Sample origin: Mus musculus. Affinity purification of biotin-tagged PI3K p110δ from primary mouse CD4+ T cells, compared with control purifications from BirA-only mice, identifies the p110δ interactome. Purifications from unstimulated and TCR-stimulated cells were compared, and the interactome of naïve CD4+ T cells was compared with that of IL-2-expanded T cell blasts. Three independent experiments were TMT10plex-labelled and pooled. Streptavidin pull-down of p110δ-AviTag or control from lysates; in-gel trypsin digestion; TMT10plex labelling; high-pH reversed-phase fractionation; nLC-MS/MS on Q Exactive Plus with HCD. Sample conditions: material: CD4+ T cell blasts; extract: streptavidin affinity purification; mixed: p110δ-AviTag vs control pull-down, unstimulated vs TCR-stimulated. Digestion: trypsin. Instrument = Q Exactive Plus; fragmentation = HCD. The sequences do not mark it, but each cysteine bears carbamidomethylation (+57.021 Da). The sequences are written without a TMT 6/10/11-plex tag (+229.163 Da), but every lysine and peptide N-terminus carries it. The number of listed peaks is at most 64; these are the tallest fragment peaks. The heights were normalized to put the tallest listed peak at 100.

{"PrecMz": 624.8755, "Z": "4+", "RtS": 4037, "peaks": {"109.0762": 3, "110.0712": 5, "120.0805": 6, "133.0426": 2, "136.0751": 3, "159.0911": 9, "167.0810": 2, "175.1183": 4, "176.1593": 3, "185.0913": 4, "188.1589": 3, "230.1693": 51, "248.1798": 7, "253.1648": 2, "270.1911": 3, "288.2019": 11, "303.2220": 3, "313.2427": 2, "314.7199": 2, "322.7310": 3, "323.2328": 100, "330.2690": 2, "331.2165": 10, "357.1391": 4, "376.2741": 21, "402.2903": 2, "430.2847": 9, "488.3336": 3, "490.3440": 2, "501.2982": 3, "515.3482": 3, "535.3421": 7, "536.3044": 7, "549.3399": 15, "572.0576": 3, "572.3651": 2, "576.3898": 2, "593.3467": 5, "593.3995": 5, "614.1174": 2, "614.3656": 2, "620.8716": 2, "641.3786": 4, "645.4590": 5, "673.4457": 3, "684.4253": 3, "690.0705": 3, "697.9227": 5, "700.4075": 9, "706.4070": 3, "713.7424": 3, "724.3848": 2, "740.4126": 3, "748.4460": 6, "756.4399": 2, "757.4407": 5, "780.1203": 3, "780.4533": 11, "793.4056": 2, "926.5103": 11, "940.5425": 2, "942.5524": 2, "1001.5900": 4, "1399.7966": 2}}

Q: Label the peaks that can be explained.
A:
mz,ion
376.2741,y1 +K
645.4590,y3 +LR
323.2328,y3 2+
1001.5900,y7
501.2982,y7 2+
1399.7966,y11
700.4075,y11 2+
331.2165,b1 +T
430.2847,b2 +V
593.3467,b3 +Y
740.4126,b4 +F
549.3399,b5 2+ +K
641.3786,b7 2+ +PS
697.9227,b8 2+ +L
748.4460,b9 2+ +T
926.5103,b13 2+
515.3482,y2-NH3
314.7199,y3-NH3 2+
303.2220,a1
402.2903,a2
167.0810,int. PS-H2O
185.0913,int. PS
270.1911,int. LR
357.1391,int. PSGD
120.0805,imm(F)
136.0751,imm(Y)
230.1693,whole tag

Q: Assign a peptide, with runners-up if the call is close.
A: TVYFKPSLTPSGDLRK
Reliability: 99%